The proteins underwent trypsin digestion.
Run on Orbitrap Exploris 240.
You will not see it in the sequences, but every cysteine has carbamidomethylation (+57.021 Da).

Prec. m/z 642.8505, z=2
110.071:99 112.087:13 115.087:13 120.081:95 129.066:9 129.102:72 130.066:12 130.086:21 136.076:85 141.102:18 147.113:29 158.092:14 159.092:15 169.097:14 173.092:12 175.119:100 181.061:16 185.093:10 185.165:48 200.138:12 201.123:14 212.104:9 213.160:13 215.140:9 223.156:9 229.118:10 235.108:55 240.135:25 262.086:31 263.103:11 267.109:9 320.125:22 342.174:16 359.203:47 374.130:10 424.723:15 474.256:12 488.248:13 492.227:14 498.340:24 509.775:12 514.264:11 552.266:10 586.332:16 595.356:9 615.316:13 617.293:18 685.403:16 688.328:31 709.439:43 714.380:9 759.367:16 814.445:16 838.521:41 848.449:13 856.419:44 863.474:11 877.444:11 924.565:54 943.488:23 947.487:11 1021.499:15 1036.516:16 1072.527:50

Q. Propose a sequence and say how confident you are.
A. LVEEEVNIPSR
Assignment confidence: 0.90

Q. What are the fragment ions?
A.
- 175.119: y1
- 359.203: y3
- 586.332: y5
- 685.403: y6
- 814.445: y7
- 943.488: y8
- 1072.527: y9
- 213.160: b2
- 158.092: y1-NH3
- 342.174: y3-NH3
- 185.165: a2
- 112.087: immonium R-NH3

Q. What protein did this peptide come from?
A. Methionine adenosyltransferase 2 subunit beta (MAT2B, A0A5F9C7I9), residues 19 to 29.

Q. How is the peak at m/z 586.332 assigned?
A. At m/z 586.332 the ion is y5, which denotes the last 5 residues (NIPSR), charge 1+.

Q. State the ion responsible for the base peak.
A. m/z 175.119 = y1; the last residue (R), charge 1+.

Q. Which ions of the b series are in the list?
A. b2.